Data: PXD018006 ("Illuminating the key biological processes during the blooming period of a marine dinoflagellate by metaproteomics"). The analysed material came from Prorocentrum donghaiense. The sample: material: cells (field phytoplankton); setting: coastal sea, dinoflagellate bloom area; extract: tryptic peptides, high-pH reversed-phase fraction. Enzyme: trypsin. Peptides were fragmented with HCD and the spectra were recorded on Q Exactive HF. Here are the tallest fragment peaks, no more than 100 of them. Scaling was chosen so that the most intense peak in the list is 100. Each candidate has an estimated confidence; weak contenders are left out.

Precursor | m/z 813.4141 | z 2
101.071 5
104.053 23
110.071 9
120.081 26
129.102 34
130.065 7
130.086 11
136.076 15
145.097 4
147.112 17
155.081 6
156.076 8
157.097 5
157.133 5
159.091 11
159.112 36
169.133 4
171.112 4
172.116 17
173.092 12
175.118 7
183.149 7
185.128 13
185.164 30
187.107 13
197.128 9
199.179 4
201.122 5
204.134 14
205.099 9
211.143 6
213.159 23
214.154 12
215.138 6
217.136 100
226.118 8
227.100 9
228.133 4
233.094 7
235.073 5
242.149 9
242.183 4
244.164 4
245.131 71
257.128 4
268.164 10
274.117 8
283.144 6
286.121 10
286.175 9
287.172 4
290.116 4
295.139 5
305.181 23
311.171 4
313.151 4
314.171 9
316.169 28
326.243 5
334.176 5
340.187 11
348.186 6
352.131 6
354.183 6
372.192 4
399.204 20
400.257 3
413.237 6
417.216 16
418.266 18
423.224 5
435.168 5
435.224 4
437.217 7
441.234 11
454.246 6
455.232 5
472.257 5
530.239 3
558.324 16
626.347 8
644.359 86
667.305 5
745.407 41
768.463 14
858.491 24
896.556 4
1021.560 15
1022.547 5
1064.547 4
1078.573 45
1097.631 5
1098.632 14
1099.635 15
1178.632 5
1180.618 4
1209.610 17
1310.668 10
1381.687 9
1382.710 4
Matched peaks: [(104.053, "imm M"), (129.102, "y1-H2O"), (130.086, "y1-NH3"), (136.076, "imm Y"), (145.097, "int(AT-CO)"), (147.112, "y1"), (155.081, "int(AT-H2O)"), (157.133, "int(LA-CO)"), (173.092, "int(AT)"), (185.128, "int(LA)"), (187.107, "y2-NH3"), (197.128, "int(IT-H2O)"), (204.134, "y2"), (205.099, "int(TM-CO)"), (215.138, "int(IT)"), (217.136, "a2"), (227.100, "int(PE)"), (233.094, "int(TM)"), (245.131, "b2"), (268.164, "int(LAT-H2O)"), (286.175, "int(LAT)"), (287.172, "y3-H2O"), (290.116, "int(TMG)"), (305.181, "y3"), (316.169, "b3"), (334.176, "int(GYI)"), (340.187, "int(PEI)"), (352.131, "int(MGY)"), (399.204, "b4-H2O"), (400.257, "y4-H2O"), (417.216, "b4"), (418.266, "y4"), (435.224, "int(GYIT)"), (441.234, "int(ITPE)"), (626.347, "y6-H2O"), (644.359, "y6"), (745.407, "y7"), (858.491, "y8"), (1021.560, "y9"), (1078.573, "y10"), (1209.610, "y11"), (1310.668, "y12"), (1381.687, "y13")]
Call: MLATMGYITPEITGK (0.55) / MLATMGYITPELTGK (0.40)
The sequence fits with Ile and with Leu.